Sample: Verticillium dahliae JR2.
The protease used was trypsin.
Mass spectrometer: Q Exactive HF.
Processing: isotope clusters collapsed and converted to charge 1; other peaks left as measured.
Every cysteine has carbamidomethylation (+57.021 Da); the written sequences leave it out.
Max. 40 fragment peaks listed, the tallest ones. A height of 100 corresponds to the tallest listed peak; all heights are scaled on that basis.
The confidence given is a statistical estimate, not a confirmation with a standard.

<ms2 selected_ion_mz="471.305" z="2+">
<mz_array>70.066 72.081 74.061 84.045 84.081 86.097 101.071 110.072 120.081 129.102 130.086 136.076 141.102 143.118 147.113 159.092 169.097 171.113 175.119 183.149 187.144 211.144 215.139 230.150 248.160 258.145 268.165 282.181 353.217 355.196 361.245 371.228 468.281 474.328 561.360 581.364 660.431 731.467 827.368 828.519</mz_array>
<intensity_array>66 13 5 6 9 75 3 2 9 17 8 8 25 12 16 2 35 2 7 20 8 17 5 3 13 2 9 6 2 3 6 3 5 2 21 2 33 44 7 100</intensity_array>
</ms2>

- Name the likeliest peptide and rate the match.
  LPAVSLLTK
P(correct): 0.99

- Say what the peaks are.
  y8 = 828.519 | Imm-L/I = 86.097 | Imm-P = 70.066 | y7 = 731.467 | internal-PA = 169.097 | y6 = 660.431 | internal-PA-CO = 141.102 | y5 = 561.360 | a2 = 183.149 | y1-H2O = 129.102 | b2 = 211.144 | y1 = 147.113 | Imm-V = 72.081 | y2 = 248.160 | internal-AV-CO = 143.118 | Imm-K-NH3 = 84.081 | internal-PAV = 268.165 | internal-LT-CO = 187.144 | y1-NH3 = 130.086 | y3 = 361.245 | b3 = 282.181 | b5 = 468.281 | internal-LT = 215.139 | Imm-T = 74.061 | y2-H2O = 230.150 | internal-AVSL = 371.228 | internal-PAVS = 355.196 | internal-AVS = 258.145 | b6 = 581.364 | internal-AV = 171.113 | y4 = 474.328